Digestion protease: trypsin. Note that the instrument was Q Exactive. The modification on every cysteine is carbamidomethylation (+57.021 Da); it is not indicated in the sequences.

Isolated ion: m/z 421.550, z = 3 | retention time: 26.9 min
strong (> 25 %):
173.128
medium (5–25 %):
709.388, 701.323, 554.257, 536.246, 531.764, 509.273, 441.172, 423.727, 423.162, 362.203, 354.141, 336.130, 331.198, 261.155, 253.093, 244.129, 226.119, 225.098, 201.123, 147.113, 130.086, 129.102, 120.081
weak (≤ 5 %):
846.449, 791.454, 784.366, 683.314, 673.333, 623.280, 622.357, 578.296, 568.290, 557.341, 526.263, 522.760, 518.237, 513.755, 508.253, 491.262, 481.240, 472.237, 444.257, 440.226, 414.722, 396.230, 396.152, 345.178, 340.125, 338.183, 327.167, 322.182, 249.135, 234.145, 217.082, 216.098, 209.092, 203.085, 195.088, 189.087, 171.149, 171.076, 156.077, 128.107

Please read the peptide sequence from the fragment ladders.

Precursor: m/z 421.550; charge: 3+; neutral mass: 1261.628 Da.

We read the y series from the C-terminus, starting from water plus a proton (19.018):
y1 147.113: +128.095 = K
y2 261.155: +114.042 = N
y3 362.203: +101.048 = T
y4 509.273: +147.070 = F
y5 622.357: +113.084 = L/I
y6 709.388: +87.031 = S
y7 846.449: +137.061 = H
The gap from the last y ion to the whole peptide (MH+) is 416.19, which corresponds to a gap of unknown composition

The b series goes from the N-terminus, and its starting value is a proton (1.007):
b2 201.123: +200.116 = possibly L/I + S, or T + V
b(n) 554.257: +353.134 = a gap of unknown composition

b 201.123 plus y 846.449 differs from the neutral mass plus two protons by 216.07 = possibly D + T, or E + S

What the steps support is [200.116 Da][216.07 Da]HSLFTNK; they leave the rest open. Any L could be I.

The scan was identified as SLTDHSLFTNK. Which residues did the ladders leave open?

200.116 = SL (calculated 200.116)
216.07 = TD (calculated 216.075)
Whole peptide: calculated 1261.630 Da, measured 1261.628.

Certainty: confident
Peak assignments: y1 147.113; y2 261.155; y3 362.203; y4 509.273; y5 622.357; y6 709.388; y7 846.449; y7^2 423.727; y8^2 481.240; y9^2 531.764; b2 201.123; b5 554.257; y1-18 129.102; y1-17 130.086; y2-17 244.129; y3-17 345.178; y4-18 491.262; y7-18^2 414.722; y8-18^2 472.237; y9-18^2 522.760; b5-18 536.246; b6-18 623.280; a2 173.128; a5 526.263; internal TD-28 189.087; internal TN 216.098; internal TD 217.082; internal HS 225.098; internal DH 253.093; internal TDH-18 336.130; internal HSL 338.183; internal DHS 340.125; internal TDH 354.141; internal TDHS 441.172; Imm-F 120.081